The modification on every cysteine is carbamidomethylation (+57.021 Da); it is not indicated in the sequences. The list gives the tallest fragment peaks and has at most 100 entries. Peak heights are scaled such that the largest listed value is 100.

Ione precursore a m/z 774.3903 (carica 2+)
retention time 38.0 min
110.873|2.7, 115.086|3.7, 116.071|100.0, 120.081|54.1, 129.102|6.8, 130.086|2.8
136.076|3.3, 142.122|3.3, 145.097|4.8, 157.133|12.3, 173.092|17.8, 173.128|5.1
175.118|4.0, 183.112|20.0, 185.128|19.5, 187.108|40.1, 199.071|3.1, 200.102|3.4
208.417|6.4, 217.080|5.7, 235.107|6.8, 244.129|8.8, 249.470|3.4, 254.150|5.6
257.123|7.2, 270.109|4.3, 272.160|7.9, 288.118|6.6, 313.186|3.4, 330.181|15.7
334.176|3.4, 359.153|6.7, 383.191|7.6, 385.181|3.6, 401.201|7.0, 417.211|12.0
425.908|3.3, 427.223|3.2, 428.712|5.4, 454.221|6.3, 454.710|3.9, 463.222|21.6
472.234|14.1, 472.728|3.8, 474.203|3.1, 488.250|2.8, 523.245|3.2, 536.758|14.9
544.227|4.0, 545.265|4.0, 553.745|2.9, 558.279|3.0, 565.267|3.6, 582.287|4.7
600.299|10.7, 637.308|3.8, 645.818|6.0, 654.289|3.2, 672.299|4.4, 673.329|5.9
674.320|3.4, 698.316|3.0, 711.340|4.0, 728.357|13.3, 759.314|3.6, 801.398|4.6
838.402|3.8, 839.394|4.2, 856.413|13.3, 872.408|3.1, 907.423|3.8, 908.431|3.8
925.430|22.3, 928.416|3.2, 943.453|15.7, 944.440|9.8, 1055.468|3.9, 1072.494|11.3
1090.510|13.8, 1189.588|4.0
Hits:
1) LASEAQQQSFVTAAP, probability 99%
Elemental formula: C67H106N18O24
Theoretical neutral mass: 1546.7627 Da
Cleavages seen: 12 of 14
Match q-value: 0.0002
Residues the ladder does not order: L1-A2, T12-A13
Peak labels:
y1 116.071
F immonium 120.081
TA-CO internal 145.097
a2 157.133
TA internal 173.092
b2 185.128
y2 187.108
SE-H2O internal 199.071
AQ internal 200.102
SE internal 217.080
SF internal 235.107
TAA internal 244.129
b3-H2O 254.150
QQ internal 257.123
ASE-H2O internal 270.109
b3 272.160
ASE internal 288.118
SFV internal 334.176
ASEA internal 359.153
b4-H2O 383.191
QQQ internal 385.181
b4 401.201
b5 472.234
b6-H2O 582.287
b6 600.299
b7 728.357
b8-H2O 838.402
b8-NH3 839.394
b8 856.413
b9-H2O 925.430
b9 943.453
b10-H2O 1072.494
b10 1090.510
b11 1189.588

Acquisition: The digest was prepared with trypsin. Run on Q Exactive, fragmented with HCD.